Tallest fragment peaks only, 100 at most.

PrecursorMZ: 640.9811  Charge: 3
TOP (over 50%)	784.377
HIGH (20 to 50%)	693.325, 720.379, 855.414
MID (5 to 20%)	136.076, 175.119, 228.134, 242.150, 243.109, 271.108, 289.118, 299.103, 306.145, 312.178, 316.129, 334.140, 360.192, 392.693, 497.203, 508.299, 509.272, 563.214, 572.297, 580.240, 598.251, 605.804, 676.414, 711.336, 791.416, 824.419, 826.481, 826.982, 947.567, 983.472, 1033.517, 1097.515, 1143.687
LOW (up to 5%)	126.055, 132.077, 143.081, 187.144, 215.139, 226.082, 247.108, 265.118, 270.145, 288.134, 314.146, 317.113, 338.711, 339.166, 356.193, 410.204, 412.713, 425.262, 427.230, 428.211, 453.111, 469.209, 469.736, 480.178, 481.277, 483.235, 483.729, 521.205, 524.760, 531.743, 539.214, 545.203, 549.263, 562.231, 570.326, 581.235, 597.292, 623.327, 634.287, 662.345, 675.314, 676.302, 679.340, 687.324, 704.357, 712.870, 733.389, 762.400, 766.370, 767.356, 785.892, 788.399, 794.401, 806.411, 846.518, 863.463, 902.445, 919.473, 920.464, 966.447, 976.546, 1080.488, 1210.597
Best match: [+42.0106]-QYYTLLNQAPDM[+15.9949]LHR (fairly confident)
Formula: C85H129N23O26S; Theoretical neutral mass: 1919.9200 Da; Intensity explained: 70%; Backbone bonds with an ion: 13 of 14; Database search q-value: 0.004; Neutral mass: 1919.921 Da
Peak assignments: {"immonium Y": 136.08, "a1": 143.08, "y1": 175.12, "TL-CO internal": 187.14, "TL internal": 215.14, "LN internal": 228.13, "NQ internal": 243.11, "YT-H2O internal": 247.11, "YT internal": 265.12, "a2": 306.15, "y2": 312.18, "NQA internal": 314.15, "b2-H2O": 316.13, "b2-NH3": 317.11, "b2": 334.14, "LNQ internal": 356.19, "y6²⁺": 392.69, "y3": 425.26, "LNQA internal": 427.23, "y7²⁺": 428.21, "a3": 469.21, "b3-NH3": 480.18, "y8-H2O²⁺": 483.24, "y8-NH3²⁺": 483.73, "b3": 497.20, "y4-CH4SO": 508.30, "y9²⁺": 549.26, "y4": 572.30, "b4-H2O": 580.24, "y10-NH3²⁺": 597.29, "b4": 598.25, "y10²⁺": 605.80, "y5-CH4SO": 623.33, "y11²⁺": 662.35, "y5": 687.32, "b5-H2O": 693.33, "y12-NH3²⁺": 704.36, "b5": 711.34, "y12²⁺": 712.87, "y6-CH4SO": 720.38, "y13-CH4SO²⁺": 762.40, "y6-H2O": 766.37, "y6-NH3": 767.36, "y6": 784.38, "y13-NH3²⁺": 785.89, "y7-CH4SO": 791.42, "y13²⁺": 794.40, "b6-H2O": 806.41, "b6": 824.42, "y7": 855.41, "y8-CH4SO": 919.47, "y8-NH3": 966.45, "y8": 983.47, "y9-CH4SO": 1033.52, "y9-NH3": 1080.49, "y9": 1097.52, "y10": 1210.60}

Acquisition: The study's record names Homo sapiens and Rattus norvegicus. Sample conditions: strain: H9c2; material: cardiomyoblast cells, GFP-Trap eluate gel band; genotype: overexpression of human EGFP-G3BP1 (adenovirus); dose: MOI 50; time: 24 h after transduction; medium: DMEM with 10% fetal bovine serum; extract: GFP-Trap pull-down, in-gel trypsin digest; fraction: gel bands a-b (~79 kDa doublet). Protease: trypsin. Peptides were fragmented with HCD and the spectra were recorded on Orbitrap Fusion Lumos.